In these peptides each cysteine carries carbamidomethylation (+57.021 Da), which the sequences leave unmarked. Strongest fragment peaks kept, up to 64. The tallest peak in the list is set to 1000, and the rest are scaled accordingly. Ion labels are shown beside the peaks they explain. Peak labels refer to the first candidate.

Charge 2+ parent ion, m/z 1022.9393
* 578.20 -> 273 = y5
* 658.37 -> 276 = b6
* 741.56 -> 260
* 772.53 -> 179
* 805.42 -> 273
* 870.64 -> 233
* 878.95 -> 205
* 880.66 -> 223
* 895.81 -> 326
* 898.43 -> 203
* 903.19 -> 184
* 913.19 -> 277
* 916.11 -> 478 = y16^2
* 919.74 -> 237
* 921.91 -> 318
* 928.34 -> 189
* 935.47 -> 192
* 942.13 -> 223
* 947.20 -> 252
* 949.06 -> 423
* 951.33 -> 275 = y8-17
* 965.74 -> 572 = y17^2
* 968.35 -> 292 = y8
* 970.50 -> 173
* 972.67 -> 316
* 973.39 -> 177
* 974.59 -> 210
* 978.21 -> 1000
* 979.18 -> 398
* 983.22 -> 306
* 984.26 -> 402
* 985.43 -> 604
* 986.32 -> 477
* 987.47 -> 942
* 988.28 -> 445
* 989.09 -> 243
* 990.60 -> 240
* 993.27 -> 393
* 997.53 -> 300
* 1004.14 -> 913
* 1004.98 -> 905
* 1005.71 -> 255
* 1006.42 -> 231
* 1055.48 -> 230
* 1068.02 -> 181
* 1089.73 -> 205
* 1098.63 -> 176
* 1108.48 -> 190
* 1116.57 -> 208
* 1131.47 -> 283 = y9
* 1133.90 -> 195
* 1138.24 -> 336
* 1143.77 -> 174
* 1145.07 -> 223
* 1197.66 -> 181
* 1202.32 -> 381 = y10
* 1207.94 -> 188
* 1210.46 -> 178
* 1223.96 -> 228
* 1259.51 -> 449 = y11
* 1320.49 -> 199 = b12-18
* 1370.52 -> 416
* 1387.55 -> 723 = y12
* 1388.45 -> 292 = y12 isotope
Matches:
* DVKEADQGAYTCEAMNSR (99%)
Molecular formula: C81H129N25O33S2; Calculated monoisotopic mass: 2043.8626 Da; Explained intensity: 21%; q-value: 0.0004; Protein: Basement membrane-specific heparan sulfate proteoglycan core protein (Hspg2, Q05793); Neutral mass: 2043.864 Da; Residues the ladder does not order: K3-D6, T11-E13, A14-R18

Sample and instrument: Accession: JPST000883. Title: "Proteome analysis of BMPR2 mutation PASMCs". Derived from Mus musculus. Recorded for this sample: material: pulmonary artery smooth muscle cells; treatment: hypoxia. The digestion used trypsin. Analysis was carried out on Orbitrap Fusion ETD. Fragment tolerance: 0.5 m/z.